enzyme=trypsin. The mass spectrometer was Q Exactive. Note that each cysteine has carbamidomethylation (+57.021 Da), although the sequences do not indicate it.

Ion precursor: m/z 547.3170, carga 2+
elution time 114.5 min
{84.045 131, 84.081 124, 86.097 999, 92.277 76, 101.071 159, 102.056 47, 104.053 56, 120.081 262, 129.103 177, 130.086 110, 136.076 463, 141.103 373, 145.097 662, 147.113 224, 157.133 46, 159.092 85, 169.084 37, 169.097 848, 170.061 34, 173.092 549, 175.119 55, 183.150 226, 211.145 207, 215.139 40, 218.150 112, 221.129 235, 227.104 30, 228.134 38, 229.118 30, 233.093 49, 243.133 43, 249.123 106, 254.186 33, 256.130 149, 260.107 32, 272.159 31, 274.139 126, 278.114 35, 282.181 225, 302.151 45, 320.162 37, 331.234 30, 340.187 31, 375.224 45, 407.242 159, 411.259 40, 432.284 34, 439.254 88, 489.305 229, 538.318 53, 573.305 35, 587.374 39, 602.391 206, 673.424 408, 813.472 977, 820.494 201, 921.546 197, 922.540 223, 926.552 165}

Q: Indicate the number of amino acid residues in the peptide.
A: 11 amino acid residues.

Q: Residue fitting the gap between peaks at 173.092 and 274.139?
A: The gap is 101.047, which matches threonine (T), residue mass 101.048.

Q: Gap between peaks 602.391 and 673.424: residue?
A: The gap is 71.033, which matches alanine (A), residue mass 71.037.

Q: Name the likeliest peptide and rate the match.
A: TATFAIGTLAK [secure]

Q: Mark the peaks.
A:
- 84.081: imm. K-17
- 86.097: imm. L/I
- 120.081: imm. F
- 129.103: y1-18
- 130.086: y1-17
- 145.097: a2
- 147.113: y1
- 173.092: b2
- 215.139: int. TL
- 218.150: y2
- 221.129: int. TF-28
- 249.123: int. TF
- 256.130: b3-18
- 272.159: int. IGT
- 274.139: b3
- 302.151: int. ATF-18
- 320.162: int. ATF
- 331.234: y3
- 432.284: y4
- 489.305: y5
- 538.318: prec-18^2
- 602.391: y6
- 673.424: y7
- 820.494: y8
- 921.546: y9